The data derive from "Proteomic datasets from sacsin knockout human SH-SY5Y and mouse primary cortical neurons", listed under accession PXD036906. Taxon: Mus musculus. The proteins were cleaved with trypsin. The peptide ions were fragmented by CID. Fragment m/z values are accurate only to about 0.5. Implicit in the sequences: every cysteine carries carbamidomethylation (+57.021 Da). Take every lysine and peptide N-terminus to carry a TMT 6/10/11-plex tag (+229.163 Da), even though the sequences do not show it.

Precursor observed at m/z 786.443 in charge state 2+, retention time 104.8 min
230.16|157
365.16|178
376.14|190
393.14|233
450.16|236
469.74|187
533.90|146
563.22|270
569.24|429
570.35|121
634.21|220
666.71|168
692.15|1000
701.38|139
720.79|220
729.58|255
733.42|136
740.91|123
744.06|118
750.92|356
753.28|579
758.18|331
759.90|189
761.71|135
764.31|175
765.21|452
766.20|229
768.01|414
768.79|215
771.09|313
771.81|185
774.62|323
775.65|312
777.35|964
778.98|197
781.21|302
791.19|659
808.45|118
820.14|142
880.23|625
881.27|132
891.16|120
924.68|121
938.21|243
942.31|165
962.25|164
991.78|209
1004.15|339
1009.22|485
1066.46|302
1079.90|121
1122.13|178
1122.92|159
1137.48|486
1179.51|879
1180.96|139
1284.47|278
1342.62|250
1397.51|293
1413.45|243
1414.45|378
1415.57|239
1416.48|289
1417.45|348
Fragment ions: {"y5": 634.21, "y6 +F": 781.21, "y7 +V": 880.23, "y8 +E": 1009.22, "y10 +GL": 1179.51, "b1 +Y": 393.14, "b2 +G": 450.16, "b3 +L": 563.22, "b4 +E": 692.15, "b5 +V": 791.19, "b6 +F": 938.21, "b7 +Q": 1066.46, "b8 +A": 1137.48, "b9 +F": 1284.47, "b10 +L": 1397.51, "a1": 365.16, "precursor-H2O 2+": 777.35, "y7 13C": 881.27}
Matches:
#1 YGLEVFQAFLR: 0.99
Molecular formula: C73[13C]4H115N16[15N]O18
Cleavages seen: 10 of 10
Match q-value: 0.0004
Protein: Regulator of G-protein signaling 3 (Rgs3, Q9DC04)
Organism: Mus musculus
Neutral mass: 1570.871 Da
Order taken from the database: none